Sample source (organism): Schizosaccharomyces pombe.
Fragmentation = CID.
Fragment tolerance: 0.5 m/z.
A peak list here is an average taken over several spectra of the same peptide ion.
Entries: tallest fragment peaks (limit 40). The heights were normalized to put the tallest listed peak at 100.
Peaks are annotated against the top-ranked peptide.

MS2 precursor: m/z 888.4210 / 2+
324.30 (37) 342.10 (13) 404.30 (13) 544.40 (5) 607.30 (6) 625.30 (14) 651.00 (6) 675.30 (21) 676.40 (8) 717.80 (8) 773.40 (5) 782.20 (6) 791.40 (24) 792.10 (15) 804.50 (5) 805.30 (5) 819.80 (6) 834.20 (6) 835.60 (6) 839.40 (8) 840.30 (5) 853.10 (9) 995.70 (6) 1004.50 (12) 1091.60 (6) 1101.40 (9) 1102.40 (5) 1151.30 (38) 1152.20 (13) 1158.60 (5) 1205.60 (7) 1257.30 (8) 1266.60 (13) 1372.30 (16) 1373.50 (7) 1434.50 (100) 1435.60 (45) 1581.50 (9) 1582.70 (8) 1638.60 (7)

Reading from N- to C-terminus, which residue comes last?
It is arginine (R).

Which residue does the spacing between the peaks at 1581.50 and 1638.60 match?
With a residue mass of 57.02, glycine (G) matches the gap of 57.10.

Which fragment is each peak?
324.30 = b3-H2O, 342.10 = b3, 404.30 = y3, 607.30 = b6-H2O, 625.30 = b6, 675.30 = y6, 676.40 = y6 M+1, 717.80 = y13^2, 782.20 = y14-H2O^2, 791.40 = y14^2, 804.50 = y7, 819.80 = y15^2, 1004.50 = y9, 1101.40 = b10, 1102.40 = b10 M+1, 1151.30 = y10, 1152.20 = y10 M+1, 1158.60 = b11, 1257.30 = b12, 1266.60 = y11, 1372.30 = b13, 1373.50 = b13 M+1, 1434.50 = y13, 1435.60 = y13 M+1, 1581.50 = y14, 1582.70 = y14 M+1, 1638.60 = y15

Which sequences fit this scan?
HGFPADFISEGVDQTR
Confidence: 99%
Not ruled out: n/a

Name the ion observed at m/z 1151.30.
Ion: y10. m/z: 1151.30. Corresponds to the last 10 residues (FISEGVDQTR), charge 1+.

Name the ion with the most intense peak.
That's y13 at m/z 1434.50, in other words the last 13 residues (PADFISEGVDQTR), charge 1+.